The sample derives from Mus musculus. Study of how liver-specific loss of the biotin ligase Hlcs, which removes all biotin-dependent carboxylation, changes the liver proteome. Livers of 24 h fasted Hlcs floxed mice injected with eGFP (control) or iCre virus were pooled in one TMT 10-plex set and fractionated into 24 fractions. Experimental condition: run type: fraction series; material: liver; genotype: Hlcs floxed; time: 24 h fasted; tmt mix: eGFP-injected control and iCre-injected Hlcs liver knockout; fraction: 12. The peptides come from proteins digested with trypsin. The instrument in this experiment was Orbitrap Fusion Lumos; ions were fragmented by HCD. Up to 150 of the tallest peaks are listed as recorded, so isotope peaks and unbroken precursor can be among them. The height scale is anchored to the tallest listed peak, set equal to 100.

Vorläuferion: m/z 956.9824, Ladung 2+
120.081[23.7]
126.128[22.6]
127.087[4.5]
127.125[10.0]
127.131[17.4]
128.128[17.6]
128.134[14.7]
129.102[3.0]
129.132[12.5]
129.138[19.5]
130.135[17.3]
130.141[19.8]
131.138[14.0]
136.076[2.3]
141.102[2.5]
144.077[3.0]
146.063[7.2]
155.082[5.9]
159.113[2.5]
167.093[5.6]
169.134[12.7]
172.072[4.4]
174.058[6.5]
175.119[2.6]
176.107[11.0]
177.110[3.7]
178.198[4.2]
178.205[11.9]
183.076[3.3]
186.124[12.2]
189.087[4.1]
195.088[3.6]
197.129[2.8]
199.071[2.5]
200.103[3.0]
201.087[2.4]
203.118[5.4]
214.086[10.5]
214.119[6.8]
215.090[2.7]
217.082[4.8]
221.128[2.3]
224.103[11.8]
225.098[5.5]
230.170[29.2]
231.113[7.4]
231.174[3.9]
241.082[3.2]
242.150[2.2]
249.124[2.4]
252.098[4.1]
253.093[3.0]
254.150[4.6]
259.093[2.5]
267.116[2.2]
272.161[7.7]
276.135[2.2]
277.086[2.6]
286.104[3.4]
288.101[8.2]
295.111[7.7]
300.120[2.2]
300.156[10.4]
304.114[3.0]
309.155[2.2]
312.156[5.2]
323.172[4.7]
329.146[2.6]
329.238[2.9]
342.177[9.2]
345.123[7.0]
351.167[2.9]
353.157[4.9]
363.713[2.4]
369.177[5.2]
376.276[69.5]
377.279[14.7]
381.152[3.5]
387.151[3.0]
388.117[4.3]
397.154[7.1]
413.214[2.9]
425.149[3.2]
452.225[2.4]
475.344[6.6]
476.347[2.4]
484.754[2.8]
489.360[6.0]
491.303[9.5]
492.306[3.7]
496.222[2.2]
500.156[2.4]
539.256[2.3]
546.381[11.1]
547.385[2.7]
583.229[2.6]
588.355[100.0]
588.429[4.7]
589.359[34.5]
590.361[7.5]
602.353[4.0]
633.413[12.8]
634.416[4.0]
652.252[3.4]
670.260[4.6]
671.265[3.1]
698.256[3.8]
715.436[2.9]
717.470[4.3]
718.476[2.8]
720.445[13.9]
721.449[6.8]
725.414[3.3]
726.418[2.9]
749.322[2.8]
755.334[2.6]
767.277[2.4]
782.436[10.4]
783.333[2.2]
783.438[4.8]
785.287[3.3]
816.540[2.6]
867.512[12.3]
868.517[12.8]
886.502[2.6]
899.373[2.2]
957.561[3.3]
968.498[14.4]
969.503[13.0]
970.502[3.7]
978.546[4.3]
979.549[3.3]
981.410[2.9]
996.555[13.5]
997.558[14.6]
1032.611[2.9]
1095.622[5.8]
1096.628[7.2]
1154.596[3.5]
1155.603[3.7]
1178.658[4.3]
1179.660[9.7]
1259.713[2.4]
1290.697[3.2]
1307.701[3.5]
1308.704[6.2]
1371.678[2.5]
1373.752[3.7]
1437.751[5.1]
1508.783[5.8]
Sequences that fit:
#1 NVQAEEM[Oxidation]VEFSSGLK[TMT6plex] - 0.99
Matched intensity: 43% | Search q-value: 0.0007 | Protein match: ATP synthase F(1) complex subunit alpha, mitochondrial (Atp5f1a, Q03265) | Protein's organism: Mus musculus | Observed mass: 1911.950 Da | Stretches of unproven order: N1-V2, E5-M7
Peaks accounted for:
ion	m/z
y1+	376.276
y2+	489.360
y3+	546.381
y4+	633.413
y5+	720.445
y6+	867.512
y7+	996.555
y8+	1095.622
b2+	214.119
b3+	342.177
b4+	413.214
y7-H2O+	978.546
y9-CH4SO+	1178.658
y10-CH4SO+	1307.701
a2+	186.124
internal QAE	329.146
imm F	120.081
intact tag	230.170
reporter ion	126.128
reporter ion	127.125
reporter ion	127.131
reporter ion	128.128
reporter ion	128.134
reporter ion	129.132
reporter ion	129.138
reporter ion	130.135
reporter ion	130.141
reporter ion	131.138
intact tag iso1	231.174
y1+ iso1	377.279
y3+ iso1	547.385
y4+ iso1	634.416
y5+ iso1	721.449
y6+ iso1	868.517
y7-H2O+ iso1	979.549
y7+ iso1	997.558
y8+ iso1	1096.628